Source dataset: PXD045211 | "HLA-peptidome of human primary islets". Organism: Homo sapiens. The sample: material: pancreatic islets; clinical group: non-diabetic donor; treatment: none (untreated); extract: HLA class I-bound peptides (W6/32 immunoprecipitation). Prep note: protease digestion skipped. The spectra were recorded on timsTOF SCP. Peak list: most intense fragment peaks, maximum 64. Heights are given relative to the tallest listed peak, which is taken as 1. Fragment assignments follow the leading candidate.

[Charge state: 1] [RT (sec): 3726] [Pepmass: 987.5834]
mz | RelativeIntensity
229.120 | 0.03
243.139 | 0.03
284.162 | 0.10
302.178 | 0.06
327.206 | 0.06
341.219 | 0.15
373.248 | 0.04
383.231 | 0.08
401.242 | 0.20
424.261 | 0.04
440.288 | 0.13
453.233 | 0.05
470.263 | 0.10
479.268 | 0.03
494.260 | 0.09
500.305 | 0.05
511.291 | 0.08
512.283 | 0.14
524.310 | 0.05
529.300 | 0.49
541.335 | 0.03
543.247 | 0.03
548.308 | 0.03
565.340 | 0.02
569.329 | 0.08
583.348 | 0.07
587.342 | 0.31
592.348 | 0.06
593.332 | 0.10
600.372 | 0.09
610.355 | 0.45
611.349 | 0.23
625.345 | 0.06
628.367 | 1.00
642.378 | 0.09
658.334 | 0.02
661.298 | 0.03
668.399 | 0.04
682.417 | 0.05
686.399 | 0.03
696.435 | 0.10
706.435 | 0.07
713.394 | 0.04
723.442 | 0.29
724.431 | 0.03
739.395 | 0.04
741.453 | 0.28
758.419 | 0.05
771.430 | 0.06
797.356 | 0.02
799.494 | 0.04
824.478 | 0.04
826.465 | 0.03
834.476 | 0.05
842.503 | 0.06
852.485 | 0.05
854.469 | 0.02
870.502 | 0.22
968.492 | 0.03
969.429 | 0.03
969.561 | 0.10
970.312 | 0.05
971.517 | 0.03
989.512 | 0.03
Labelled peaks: y2-H2O 229.120, LE internal 243.139, b3 302.178, VQV internal 327.206, IVQ internal 341.219, a4 373.248, b4-H2O 383.231, b4 401.242, IVQV internal 440.288, QVLE internal 470.263, b5-H2O 511.291, b5 529.300, y5-H2O 569.329, y5 587.342, a6 600.372, b6-H2O 610.355, b6-NH3 611.349, b6 628.367, y6-H2O 668.399, y6 686.399, b7-H2O 723.442, b7-NH3 724.431, b7 741.453, y7 799.494, a8 842.503, b8-H2O 852.485, b8 870.502, precursor-H2O 969.561
Peptide matches:
* STIVQVLEV, probability 99%
Monoisotopic mass: 986.5648 Da; Error: +11.5 ppm; Explained intensity: 72%; Protein: Nucleolar pre-ribosomal-associated protein 1 (URB1, O60287); Position in protein: 212-220; Order taken from the database: S1-T2